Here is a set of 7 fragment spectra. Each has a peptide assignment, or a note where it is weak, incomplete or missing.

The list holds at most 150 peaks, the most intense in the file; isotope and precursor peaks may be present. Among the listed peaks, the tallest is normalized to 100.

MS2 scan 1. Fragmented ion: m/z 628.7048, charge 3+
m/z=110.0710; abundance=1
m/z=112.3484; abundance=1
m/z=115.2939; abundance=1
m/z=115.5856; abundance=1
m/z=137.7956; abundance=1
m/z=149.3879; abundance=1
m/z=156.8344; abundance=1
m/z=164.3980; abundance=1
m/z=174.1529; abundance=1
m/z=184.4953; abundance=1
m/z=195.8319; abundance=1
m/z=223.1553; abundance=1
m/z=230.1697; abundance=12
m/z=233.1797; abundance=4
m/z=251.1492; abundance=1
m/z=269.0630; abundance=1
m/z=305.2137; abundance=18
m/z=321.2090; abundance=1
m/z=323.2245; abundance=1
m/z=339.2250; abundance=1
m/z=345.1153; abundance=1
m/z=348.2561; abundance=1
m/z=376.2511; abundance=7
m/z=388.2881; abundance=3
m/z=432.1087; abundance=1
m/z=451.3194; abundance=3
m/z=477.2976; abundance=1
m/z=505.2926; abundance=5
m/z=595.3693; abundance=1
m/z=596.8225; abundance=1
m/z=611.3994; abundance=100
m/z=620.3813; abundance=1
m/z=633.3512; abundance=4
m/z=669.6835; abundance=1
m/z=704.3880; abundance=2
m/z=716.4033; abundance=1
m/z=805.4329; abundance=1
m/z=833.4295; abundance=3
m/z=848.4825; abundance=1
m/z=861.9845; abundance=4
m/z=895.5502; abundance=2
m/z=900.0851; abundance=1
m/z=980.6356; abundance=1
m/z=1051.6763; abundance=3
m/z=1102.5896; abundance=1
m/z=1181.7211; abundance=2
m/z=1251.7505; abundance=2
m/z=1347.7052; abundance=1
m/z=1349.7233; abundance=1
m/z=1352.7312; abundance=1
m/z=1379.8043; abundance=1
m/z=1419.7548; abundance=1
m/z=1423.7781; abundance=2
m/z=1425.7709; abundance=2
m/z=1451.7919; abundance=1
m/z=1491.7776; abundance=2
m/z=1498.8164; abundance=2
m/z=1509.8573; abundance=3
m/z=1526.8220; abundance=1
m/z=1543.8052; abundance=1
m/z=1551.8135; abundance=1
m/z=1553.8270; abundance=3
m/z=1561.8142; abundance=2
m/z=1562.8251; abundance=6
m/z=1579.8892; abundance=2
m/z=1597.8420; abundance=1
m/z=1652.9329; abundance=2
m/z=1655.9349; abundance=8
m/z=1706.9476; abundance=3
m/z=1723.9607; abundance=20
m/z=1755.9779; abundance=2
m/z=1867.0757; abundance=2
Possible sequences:
#1 [+304.2071]-AEQAEAD[-18.0106]K[+304.2071]K[+304.2071] | 40%
#2 none of these | 60%
What each peak is:
305.2137	intact tag
376.2511	b1
505.2926	b2
633.3512	b3
1051.6763	y4
451.3194	y1
833.4295	b5
704.3880	b4
1251.7505	y6
348.2561	a1
477.2976	a2
1379.8043	y7
980.6356	y3
805.4329	a5

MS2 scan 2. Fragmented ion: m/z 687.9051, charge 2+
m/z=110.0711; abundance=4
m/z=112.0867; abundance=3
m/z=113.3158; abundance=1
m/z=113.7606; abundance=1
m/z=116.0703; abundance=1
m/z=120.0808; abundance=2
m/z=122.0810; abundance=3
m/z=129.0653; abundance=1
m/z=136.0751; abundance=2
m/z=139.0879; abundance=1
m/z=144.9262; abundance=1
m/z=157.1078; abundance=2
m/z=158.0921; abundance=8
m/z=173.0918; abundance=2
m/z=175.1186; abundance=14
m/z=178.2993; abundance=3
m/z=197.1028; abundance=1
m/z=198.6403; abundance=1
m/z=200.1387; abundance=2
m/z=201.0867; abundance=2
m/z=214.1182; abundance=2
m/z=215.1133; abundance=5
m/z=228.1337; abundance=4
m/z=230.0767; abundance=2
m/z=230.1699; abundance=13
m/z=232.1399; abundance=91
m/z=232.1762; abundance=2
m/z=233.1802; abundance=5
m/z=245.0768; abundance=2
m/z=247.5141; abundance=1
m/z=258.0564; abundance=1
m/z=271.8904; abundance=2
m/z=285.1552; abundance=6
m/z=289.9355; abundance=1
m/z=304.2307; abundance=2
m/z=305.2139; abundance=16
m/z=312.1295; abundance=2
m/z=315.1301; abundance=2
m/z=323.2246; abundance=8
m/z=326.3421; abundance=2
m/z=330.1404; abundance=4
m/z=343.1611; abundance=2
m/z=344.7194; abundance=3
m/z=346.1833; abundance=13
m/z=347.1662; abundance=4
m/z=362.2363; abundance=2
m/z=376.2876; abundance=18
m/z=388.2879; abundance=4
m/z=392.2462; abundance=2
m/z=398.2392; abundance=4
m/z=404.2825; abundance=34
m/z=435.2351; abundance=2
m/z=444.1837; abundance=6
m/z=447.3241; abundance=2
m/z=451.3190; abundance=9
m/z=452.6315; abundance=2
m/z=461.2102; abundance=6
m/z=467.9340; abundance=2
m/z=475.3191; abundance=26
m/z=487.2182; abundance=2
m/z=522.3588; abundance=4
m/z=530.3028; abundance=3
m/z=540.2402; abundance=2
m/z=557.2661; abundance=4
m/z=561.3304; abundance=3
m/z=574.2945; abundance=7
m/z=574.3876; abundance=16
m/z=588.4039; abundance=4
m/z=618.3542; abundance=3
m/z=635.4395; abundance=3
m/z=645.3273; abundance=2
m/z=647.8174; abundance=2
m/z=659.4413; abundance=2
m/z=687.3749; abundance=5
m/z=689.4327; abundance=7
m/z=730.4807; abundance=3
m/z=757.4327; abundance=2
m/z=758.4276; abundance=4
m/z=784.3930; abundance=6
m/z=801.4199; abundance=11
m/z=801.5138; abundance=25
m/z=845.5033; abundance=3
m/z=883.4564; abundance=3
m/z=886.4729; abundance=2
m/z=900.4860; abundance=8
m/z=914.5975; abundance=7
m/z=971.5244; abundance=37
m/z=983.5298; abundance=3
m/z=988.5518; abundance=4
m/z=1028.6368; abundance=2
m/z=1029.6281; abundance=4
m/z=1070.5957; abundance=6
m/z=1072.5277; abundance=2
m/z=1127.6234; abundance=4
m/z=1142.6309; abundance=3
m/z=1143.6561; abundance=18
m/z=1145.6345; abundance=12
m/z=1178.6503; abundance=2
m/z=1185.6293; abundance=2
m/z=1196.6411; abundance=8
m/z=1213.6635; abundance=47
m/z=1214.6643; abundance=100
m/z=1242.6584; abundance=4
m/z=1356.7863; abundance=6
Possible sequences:
#1 [+304.2071]-VAVNILNN[+0.9840]GR | 99%
PTMs: a TMTpro tag on the N-terminus and deamidation on N8
Chemical formula: C53[13C]7H104N16[15N]2O18
Explained intensity: 50%
Bonds covered: 8 of 9
Taxon: Mus musculus
What each peak is:
232.1399	y2
971.5244	y9
404.2825	b1
475.3191	b2
801.5138	b5
376.2876	a1
305.2139	intact tag
574.3876	b3
175.1186	y1
801.4199	y7
900.4860	y8
158.0921	y1-NH3
914.5975	b6
574.2945	y5
784.3930	y7-NH3
461.2102	y4
285.1552	internal AVN
444.1837	y4-NH3
215.1133	y2-NH3
347.1662	y3
398.2392	internal AVNI
228.1337	internal NI
557.2661	y5-NH3
330.1404	y3-NH3
112.0867	imm. R-NH3
883.4564	y8-NH3
230.0767	internal NN[+0.9840]
447.3241	a2
214.1182	internal VN
157.1078	y1-H2O
200.1387	internal NI-CO
1028.6368	b7
343.1611	internal LNN[+0.9840]

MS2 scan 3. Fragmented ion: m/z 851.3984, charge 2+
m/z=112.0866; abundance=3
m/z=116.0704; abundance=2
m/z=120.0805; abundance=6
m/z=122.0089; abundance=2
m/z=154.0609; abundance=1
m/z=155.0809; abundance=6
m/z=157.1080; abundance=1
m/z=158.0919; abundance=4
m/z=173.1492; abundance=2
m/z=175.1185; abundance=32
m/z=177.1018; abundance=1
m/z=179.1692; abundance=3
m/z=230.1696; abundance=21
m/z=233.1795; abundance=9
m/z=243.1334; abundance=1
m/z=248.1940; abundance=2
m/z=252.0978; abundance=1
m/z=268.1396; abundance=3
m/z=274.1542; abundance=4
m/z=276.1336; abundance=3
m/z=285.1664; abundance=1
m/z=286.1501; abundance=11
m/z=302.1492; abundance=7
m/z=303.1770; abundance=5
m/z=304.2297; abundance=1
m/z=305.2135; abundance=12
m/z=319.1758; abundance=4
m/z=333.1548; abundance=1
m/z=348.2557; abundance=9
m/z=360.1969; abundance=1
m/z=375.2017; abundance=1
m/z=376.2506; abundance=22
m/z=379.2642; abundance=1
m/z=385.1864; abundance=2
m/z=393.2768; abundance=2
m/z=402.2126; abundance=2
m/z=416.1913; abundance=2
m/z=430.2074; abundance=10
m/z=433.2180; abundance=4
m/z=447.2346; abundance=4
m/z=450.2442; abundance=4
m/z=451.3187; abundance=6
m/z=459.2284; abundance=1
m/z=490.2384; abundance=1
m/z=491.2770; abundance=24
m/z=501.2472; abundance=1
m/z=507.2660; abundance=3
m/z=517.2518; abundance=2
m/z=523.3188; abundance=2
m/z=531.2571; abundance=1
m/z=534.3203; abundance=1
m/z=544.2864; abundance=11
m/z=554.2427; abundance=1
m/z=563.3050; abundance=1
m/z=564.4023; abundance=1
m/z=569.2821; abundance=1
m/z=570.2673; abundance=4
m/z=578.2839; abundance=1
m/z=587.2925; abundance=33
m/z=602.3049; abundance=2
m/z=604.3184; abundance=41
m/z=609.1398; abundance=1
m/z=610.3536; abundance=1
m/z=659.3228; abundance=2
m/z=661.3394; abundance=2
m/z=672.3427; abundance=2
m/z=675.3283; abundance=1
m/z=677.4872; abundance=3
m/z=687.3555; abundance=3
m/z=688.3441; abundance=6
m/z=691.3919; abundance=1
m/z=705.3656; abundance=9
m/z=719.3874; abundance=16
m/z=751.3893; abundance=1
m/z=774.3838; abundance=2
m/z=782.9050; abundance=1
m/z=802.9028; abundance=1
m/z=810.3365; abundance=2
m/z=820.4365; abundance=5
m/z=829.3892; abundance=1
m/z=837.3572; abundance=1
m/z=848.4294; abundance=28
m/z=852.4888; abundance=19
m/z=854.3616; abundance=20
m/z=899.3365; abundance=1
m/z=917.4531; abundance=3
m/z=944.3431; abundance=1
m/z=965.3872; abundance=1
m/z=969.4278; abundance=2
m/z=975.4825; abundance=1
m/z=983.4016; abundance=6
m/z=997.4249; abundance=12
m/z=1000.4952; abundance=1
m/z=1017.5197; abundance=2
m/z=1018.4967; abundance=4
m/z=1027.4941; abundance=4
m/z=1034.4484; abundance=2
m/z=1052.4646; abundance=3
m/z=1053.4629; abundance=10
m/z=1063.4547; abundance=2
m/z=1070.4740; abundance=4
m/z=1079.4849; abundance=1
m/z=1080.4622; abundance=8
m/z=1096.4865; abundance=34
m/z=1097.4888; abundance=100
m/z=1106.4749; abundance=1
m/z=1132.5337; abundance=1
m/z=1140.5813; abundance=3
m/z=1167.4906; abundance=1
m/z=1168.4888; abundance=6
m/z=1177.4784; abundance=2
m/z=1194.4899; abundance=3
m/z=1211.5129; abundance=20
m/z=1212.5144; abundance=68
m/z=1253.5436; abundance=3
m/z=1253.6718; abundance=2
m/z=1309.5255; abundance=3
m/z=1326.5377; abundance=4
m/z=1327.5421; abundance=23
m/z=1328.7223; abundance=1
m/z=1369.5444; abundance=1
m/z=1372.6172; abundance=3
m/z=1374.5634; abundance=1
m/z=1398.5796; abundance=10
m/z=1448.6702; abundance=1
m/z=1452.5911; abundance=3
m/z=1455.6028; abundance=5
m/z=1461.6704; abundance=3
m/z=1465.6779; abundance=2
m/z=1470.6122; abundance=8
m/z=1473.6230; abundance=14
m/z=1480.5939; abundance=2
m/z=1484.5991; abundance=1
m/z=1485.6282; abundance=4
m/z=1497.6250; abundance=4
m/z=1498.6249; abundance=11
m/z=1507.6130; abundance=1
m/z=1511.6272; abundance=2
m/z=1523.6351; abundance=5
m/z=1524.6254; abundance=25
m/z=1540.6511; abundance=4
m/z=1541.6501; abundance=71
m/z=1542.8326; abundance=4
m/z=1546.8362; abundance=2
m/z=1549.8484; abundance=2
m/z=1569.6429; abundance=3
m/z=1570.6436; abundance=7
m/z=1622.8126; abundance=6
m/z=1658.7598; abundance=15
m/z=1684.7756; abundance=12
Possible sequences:
#1 [+304.2071]-ADDLEC[+45.9877]TPGFQR | 90%
What each peak is:
604.3184	y5
1096.4865	y9
587.2925	y5-NH3
175.1185	y1
848.4294	b5
491.2770	b2
376.2506	b1
1211.5129	y10
854.3616	y7
719.3874	b4
305.2135	intact tag
997.4249	b6
286.1501	y2-NH3
430.2074	internal PGFQ
348.2557	a1
705.3656	y6
1080.4622	b7-H2O
302.1492	internal PGF
983.4016	y8
688.3441	y6-NH3
120.0805	imm. F
303.1770	y2
820.4365	a5
450.2442	y3
1326.5377	y11
433.2180	y3-NH3
158.0919	y1-NH3
1194.4899	y10-NH3
1309.5255	y11-NH3
507.2660	y4
112.0866	imm. R-NH3
687.3555	y6-H2O
969.4278	a6
157.1080	y1-H2O
333.1548	internal GFQ
965.3872	y8-H2O
490.2384	y4-NH3
691.3919	a4
285.1664	y2-H2O

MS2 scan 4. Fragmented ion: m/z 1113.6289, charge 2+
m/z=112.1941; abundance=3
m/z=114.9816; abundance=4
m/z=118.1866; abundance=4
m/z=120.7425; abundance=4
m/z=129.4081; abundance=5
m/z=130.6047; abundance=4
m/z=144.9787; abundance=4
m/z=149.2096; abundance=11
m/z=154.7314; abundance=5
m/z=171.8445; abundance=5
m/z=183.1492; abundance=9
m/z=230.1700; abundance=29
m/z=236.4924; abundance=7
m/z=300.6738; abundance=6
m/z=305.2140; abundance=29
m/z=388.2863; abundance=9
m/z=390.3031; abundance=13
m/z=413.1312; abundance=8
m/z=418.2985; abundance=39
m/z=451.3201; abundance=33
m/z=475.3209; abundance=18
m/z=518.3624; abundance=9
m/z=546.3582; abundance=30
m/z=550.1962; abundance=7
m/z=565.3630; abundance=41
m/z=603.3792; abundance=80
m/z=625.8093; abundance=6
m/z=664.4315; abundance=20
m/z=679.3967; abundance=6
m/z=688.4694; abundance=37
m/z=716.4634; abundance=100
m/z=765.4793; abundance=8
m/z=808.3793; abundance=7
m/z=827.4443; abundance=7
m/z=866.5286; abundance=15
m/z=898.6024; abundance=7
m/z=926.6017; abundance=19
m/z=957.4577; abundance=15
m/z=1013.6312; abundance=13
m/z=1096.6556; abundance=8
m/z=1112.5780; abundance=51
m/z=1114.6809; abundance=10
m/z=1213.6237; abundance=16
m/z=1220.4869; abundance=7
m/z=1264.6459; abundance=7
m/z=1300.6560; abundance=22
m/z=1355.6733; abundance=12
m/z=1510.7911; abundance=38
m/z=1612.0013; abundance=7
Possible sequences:
#1 [+304.2071]-LGAGLPISTPC[+45.9877]TTVNK[+304.2071] | 90%
Taxon: Mus musculus
What each peak is:
716.4634	b5
603.3792	b4
565.3630	y2
418.2985	b1
1510.7911	y11
688.4694	a5
451.3201	y1
546.3582	b3
305.2140	intact tag
1300.6560	y9
664.4315	y3
926.6017	b7
475.3209	b2
1213.6237	y8
866.5286	y5
390.3031	a1
1013.6312	b8
518.3624	a3
765.4793	y4
898.6024	a7

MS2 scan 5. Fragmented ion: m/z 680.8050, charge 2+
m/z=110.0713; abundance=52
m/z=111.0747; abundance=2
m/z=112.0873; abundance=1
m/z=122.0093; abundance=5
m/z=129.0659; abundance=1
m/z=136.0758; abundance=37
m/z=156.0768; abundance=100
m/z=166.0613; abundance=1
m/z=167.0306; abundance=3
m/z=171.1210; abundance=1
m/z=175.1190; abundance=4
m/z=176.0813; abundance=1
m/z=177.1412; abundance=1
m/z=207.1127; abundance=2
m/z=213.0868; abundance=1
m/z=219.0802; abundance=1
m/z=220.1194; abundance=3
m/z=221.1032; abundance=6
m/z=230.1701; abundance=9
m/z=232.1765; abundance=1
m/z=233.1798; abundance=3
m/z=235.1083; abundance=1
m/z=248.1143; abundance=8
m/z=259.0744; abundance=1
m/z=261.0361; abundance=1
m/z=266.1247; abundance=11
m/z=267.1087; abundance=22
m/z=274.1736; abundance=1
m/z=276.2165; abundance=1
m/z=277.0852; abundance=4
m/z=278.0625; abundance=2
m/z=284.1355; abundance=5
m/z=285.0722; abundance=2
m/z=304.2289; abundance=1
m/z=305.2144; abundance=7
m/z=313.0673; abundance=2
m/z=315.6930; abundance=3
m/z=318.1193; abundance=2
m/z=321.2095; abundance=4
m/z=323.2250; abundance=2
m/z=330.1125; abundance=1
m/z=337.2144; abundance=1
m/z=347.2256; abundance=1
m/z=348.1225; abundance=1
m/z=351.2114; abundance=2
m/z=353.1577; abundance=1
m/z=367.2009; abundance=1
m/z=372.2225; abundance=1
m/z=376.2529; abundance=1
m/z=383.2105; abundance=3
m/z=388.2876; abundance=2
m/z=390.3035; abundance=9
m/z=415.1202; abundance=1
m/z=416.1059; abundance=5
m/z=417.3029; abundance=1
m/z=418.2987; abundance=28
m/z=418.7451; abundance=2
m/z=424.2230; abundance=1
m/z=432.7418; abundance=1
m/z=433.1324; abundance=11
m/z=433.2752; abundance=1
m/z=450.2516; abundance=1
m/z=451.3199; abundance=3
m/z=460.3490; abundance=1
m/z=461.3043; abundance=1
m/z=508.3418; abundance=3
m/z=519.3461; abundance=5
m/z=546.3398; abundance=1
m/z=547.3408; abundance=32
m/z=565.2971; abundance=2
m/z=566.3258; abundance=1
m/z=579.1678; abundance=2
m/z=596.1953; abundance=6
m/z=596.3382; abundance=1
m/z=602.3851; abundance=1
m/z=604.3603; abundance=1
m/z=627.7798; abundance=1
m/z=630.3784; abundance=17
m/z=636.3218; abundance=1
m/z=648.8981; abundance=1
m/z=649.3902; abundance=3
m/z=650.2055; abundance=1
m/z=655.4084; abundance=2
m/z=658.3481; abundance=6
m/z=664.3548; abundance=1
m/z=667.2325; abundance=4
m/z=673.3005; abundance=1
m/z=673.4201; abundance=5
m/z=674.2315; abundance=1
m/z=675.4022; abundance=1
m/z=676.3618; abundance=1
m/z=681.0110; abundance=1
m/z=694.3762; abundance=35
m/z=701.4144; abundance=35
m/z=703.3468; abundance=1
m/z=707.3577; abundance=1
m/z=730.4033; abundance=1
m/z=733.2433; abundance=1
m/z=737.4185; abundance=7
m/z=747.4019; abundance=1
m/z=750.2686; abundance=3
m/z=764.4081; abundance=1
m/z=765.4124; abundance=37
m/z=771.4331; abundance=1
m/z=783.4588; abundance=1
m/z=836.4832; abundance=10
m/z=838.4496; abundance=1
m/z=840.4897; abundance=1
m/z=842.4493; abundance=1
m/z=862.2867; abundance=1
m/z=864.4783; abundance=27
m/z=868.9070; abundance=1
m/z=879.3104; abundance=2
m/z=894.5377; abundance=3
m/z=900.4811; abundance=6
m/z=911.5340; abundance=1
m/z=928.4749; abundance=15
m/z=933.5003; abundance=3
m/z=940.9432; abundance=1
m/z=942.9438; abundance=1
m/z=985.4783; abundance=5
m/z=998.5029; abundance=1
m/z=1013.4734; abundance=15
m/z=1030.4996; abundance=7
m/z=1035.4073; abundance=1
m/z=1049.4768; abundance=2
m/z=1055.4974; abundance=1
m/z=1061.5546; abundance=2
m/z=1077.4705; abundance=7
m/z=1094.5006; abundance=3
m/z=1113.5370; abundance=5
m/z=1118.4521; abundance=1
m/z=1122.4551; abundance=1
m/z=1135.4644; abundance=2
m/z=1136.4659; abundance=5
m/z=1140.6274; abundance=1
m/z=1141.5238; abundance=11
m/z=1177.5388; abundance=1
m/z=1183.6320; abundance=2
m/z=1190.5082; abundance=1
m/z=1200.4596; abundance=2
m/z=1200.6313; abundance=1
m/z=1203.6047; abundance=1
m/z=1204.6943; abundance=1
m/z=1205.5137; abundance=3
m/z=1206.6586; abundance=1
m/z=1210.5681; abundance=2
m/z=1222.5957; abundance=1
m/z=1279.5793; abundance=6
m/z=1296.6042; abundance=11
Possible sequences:
#1 [+304.2071]-LEM[+15.9949]AYC[+45.9877]QH | 90%
Taxon: Mus musculus
What each peak is:
156.0768	y1
110.0713	imm. H
765.4124	b4
136.0758	imm. Y
701.4144	b4-CH4SO
694.3762	b3
547.3408	b2
418.2987	b1
864.4783	b5-CH4SO
267.1087	y2-NH3
630.3784	b3-CH4SO
1013.4734	b6-CH4SO
928.4749	b5
433.1324	y3
266.1247	y2-H2O
390.3035	a1
1077.4705	b6
737.4185	a4
305.2144	intact tag
900.4811	a5
596.1953	y4
416.1059	y3-NH3
284.1355	y2
519.3461	a2
277.0852	internal EM[+15.9949]
667.2325	y5
750.2686	y6-CH4SO
1049.4768	a6
879.3104	y7-CH4SO
285.0722	internal YC[+45.9877]-CO
207.1127	internal AY-CO
579.1678	y4-NH3
278.0625	internal C[+45.9877]Q
111.0747	imm. H isotope
313.0673	internal YC[+45.9877]
747.4019	b4-H2O
348.1225	internal EM[+15.9949]A
650.2055	y5-NH3
235.1083	internal AY
415.1202	y3-H2O
219.0802	internal M[+15.9949]A
676.3618	b3-H2O
330.1125	internal EM[+15.9949]A-H2O
259.0744	internal EM[+15.9949]-H2O

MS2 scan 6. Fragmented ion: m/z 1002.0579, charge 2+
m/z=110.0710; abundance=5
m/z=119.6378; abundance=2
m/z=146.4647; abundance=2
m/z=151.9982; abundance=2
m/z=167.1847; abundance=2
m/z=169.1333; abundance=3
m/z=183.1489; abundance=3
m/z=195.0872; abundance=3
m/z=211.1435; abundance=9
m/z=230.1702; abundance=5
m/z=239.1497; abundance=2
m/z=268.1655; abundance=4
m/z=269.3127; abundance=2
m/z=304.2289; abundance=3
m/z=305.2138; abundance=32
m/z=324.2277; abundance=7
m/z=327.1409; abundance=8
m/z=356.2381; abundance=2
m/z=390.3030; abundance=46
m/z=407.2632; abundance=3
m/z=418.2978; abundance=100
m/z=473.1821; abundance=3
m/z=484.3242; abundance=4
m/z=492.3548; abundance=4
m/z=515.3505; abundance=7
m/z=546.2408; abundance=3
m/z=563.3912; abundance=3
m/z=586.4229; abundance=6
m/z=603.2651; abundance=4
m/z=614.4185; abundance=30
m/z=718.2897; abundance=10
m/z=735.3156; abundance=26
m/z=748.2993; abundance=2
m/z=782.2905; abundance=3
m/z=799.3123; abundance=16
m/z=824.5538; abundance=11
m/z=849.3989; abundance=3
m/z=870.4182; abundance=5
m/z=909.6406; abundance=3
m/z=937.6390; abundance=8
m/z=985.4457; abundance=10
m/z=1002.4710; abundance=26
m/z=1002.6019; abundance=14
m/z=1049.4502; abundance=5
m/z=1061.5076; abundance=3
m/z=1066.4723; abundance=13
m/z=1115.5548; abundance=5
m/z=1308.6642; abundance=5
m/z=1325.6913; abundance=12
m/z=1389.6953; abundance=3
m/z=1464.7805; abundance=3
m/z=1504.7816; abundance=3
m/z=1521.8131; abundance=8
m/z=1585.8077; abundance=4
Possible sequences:
#1 [+304.2071]-IPVPILPGLPM[+15.9949]NNHGN | 70%
#2 [+304.2071]-IPVPILPGLP[+15.9949]MNNHGN | 15%
#3 none of these | 15%
The peaks do not settle the modification site.
Taxon: Mus musculus
What each peak is under the best match:
418.2978	b1
390.3030	a1
305.2138	intact tag
614.4185	b3
735.3156	y7-CH4SO
1002.4710	y10-CH4SO
799.3123	y7
1066.4723	y10
1325.6913	y13-CH4SO
824.5538	b5
211.1435	internal PI
327.1409	y3
937.6390	b6
1521.8131	y15-CH4SO
515.3505	b2
324.2277	internal PIL
586.4229	a3
1115.5548	y11-CH4SO
110.0710	imm. H
1049.4502	y10-NH3
268.1655	internal LPG
1585.8077	y15
473.1821	internal PM[+15.9949]NN
1389.6953	y13
183.1489	internal PI-CO
407.2632	internal PVPI
909.6406	a6
782.2905	y7-NH3
195.0872	internal HG

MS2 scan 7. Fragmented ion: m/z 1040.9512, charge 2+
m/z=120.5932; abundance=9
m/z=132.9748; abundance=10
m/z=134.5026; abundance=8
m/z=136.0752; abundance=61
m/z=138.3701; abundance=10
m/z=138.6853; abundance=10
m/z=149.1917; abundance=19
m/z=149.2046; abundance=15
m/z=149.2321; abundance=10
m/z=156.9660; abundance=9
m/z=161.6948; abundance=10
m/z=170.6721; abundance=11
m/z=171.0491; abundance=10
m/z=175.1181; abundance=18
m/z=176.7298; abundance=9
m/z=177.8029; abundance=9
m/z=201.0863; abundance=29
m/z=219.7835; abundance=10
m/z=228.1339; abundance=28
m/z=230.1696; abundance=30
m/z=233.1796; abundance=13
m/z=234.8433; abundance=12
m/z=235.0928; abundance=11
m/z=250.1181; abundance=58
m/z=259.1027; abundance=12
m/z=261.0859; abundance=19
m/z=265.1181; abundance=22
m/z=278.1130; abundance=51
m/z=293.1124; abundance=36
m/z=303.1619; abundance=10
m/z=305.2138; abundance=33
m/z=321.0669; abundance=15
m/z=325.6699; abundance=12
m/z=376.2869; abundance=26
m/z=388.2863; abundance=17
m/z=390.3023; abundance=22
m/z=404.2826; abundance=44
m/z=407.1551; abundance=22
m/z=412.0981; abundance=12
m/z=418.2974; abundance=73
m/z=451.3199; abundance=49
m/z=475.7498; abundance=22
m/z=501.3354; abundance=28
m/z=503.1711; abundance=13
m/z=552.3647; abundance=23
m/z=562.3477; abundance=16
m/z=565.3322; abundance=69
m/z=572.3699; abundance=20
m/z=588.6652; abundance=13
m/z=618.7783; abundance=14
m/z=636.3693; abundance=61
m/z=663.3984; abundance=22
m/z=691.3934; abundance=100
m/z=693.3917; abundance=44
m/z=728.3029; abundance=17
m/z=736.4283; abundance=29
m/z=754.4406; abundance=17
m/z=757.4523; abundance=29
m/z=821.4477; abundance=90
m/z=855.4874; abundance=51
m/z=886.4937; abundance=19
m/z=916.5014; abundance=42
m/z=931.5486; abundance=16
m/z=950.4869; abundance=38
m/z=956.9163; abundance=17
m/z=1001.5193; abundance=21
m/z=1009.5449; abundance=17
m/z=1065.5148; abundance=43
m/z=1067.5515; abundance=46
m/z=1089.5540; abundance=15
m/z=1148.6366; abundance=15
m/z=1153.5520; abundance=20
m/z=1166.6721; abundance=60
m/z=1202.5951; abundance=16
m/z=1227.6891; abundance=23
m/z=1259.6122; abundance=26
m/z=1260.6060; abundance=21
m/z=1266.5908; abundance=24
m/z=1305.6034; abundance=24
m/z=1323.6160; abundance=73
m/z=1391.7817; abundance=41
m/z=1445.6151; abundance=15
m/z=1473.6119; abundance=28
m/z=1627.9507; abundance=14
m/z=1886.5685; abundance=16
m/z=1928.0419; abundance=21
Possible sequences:
#1 [+304.2071]-LM[+15.9949]AGQEDSNGC[+45.9877]INYEA | 90%
Taxon: Mus musculus
What each peak is:
821.4477	b5
418.2974	b1
1323.6160	b10
565.3322	b2
636.3693	b3
136.0752	imm. Y
693.3917	b4
1065.5148	b7
950.4869	b6
305.2138	intact tag
201.0863	y2-H2O
757.4523	b5-CH4SO
501.3354	b2-CH4SO
1259.6122	b10-CH4SO
1305.6034	b10-H2O
1266.5908	b9
390.3023	a1
407.1551	internal NYE
1001.5193	b7-CH4SO
1260.6060	b10-CH4SO isotope
572.3699	b3-CH4SO
886.4937	b6-CH4SO
1202.5951	b9-CH4SO
321.0669	internal NGC[+45.9877]
259.1027	internal SNG

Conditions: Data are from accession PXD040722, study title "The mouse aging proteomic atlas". The analysed material came from Mus musculus. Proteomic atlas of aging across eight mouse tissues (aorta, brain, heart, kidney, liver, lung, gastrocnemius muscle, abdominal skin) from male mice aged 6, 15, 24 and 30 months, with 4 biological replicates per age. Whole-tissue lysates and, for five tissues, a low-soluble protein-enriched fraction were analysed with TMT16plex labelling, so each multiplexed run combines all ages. Digest: trypsin. Spectrometer: Orbitrap Fusion Lumos.